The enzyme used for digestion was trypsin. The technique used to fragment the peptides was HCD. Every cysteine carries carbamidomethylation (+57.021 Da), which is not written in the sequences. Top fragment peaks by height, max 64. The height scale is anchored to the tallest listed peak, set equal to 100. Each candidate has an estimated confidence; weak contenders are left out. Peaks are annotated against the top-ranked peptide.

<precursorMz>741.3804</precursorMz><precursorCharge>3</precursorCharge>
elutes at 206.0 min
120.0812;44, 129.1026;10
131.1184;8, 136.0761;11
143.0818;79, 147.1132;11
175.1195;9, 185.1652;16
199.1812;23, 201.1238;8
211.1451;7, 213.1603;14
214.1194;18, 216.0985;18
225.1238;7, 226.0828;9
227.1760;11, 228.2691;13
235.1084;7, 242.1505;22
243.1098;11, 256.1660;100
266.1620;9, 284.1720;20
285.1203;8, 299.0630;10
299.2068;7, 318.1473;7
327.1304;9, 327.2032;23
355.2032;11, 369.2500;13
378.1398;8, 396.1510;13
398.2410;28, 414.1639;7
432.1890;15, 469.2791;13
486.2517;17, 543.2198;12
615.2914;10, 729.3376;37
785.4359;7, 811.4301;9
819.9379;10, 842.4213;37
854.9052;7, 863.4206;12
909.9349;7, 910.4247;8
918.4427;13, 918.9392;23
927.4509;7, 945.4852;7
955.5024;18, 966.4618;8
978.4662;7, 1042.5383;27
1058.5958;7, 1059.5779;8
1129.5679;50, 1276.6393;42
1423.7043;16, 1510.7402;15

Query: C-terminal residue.
K, lysine.

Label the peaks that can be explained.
{"b2": 256.1660, "b1": 143.0818, "y10": 1129.5679, "imm(F)": 120.0812, "y11": 1276.6393, "y7": 842.4213, "y6": 729.3376, "y9": 1042.5383, "y16-NH3^2+": 918.9392, "int(LL-CO)": 199.1812, "int(LQ)": 242.1505, "y2": 284.1720, "y8": 955.5024, "int(NT)": 216.0985, "y4": 486.2517, "y12": 1423.7043, "y13": 1510.7402, "b3": 369.2500, "y16-H2O^2+": 918.4427, "int(LLQN)": 469.2791, "y15^2+": 863.4206, "int(QN)": 243.1098, "y1": 147.1132, "int(LL)": 227.1760, "y5": 615.2914, "y1-H2O": 129.1026, "y2-H2O": 266.1620, "int(SL)": 201.1238, "int(SF)": 235.1084, "y15-NH3^2+": 854.9052, "y16^2+": 927.4509}

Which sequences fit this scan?
(carb)-VLLQNTSFFSSLLNEMAHK
Certainty: 0.99
Close rivals: none in contention

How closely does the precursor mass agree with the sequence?
A theoretical m/z of 741.3807 puts the error at -0.3 ppm.

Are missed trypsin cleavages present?
No missed cleavages.

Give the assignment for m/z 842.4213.
m/z 842.4213 corresponds to y7, i.e. the last 7 residues (LNEMAHK), charge 1+.

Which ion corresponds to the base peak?
That peak, m/z 256.1660, is b2: the first 2 residues (VL), charge 1+.